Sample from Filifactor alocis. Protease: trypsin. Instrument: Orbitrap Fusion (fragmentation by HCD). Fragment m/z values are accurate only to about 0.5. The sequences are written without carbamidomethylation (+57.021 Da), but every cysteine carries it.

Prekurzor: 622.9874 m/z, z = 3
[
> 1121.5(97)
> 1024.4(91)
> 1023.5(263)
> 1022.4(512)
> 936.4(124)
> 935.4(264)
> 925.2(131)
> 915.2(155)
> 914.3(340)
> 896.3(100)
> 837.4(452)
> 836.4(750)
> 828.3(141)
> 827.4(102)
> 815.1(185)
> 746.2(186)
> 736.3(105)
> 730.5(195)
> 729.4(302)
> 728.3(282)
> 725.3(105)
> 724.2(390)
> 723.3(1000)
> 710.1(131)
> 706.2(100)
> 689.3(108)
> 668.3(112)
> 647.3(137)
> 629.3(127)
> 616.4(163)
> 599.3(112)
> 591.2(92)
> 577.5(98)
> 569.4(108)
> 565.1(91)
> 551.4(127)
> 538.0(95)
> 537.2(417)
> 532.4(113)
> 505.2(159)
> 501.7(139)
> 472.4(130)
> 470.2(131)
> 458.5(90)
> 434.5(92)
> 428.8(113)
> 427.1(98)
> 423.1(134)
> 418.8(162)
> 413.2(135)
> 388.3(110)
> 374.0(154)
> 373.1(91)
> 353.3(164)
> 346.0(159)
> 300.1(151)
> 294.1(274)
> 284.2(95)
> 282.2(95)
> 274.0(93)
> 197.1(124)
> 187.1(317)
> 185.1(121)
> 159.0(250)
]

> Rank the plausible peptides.
VSLTSEEVSVIWNEFK
Confidence: 0.99
Other candidates: -

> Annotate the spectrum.
| m/z | ion |
|---|---|
| 723.3 | y5 |
| 836.4 | y6 |
| 1022.4 | y8 |
| 837.4 | y6 iso1 |
| 537.2 | y4 |
| 724.2 | y5 iso1 |
| 187.1 | b2 |
| 728.3 | b7-H2O |
| 294.1 | y2 |
| 935.4 | y7 |
| 1023.5 | y8 iso1 |
| 159.0 | Imm-W |
| 746.2 | b7 |
| 418.8 | y6++ |
| 300.1 | b3 |
| 423.1 | y3 or b8++ |
| 470.2 | b5-H2O |
| 936.4 | y7 iso1 |
| 706.2 | y5-NH3 |
| 1121.5 | y9 |
| 538.0 | y4 iso1 |
| 373.1 | a4 |

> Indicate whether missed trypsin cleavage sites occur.
None.

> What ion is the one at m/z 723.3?
The ion observed at m/z 723.3 is y5. It represents the last 5 residues (WNEFK), charge 1+.

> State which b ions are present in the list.
b2, b3 and b7.

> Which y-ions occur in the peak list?
y2, y4, y5, y6, y7, y8 and y9.